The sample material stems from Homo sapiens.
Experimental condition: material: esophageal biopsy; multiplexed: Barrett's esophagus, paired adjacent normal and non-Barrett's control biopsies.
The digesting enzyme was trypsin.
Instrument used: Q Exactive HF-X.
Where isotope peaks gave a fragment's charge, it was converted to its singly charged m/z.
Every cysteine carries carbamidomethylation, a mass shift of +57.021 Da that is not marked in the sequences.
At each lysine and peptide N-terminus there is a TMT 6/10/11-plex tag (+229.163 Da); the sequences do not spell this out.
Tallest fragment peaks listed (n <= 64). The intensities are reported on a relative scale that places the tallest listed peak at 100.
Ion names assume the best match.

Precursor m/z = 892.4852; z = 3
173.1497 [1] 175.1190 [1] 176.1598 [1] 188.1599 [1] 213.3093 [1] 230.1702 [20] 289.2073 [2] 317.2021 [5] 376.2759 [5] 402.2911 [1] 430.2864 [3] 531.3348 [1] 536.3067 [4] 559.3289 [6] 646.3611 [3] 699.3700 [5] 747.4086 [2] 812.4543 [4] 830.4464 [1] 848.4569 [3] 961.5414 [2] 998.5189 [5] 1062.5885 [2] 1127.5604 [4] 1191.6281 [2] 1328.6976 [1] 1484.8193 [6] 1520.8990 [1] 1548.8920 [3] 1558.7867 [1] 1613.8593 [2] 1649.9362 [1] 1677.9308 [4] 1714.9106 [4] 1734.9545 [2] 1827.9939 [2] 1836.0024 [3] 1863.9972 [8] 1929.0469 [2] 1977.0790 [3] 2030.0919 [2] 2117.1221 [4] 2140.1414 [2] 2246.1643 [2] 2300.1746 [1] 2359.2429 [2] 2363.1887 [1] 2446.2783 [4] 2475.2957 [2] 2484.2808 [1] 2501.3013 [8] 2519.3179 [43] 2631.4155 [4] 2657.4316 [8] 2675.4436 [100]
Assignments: y1 at 376.28, y2 at 536.31, y3 at 699.37, y4 at 812.45, y6 at 998.52, y7 at 1127.56, y8 at 1484.82, y9 at 1613.86, y10 at 1714.91, y11 at 1827.99, y12 at 1929.05, y13 at 2030.09, y14 at 2117.12, y15 at 2246.16, y16 at 2359.24, b1 at 317.20, b2 at 430.29, b3 at 559.33, b4 at 646.36, b5 at 747.41, b6 at 848.46, b7 at 961.54, b8 at 1062.59, b9 at 1191.63, b10 at 1548.89, b11 at 1677.93, b12 at 1734.95, b13 at 1864.00, b14 at 1977.08, b15 at 2140.14, b16 at 2300.17, b6-H2O at 830.45, a1 at 289.21, a2 at 402.29, a3 at 531.33, a10 at 1520.90, a11 at 1649.94, a13 at 1836.00, precursor at 2675.44, whole tag at 230.17
First choice: SLESTTLTEKEGEIYCK
Match probability: 99%
Modified residues: only the fixed ones | Molecular formula: C108[13C]12H198N23[15N]3O39S | Precursor error: -0.2 ppm | Intensity explained: 74% | Protein: Cysteine and glycine-rich protein 2 (CSRP2, Q16527) | Protein's organism: Homo sapiens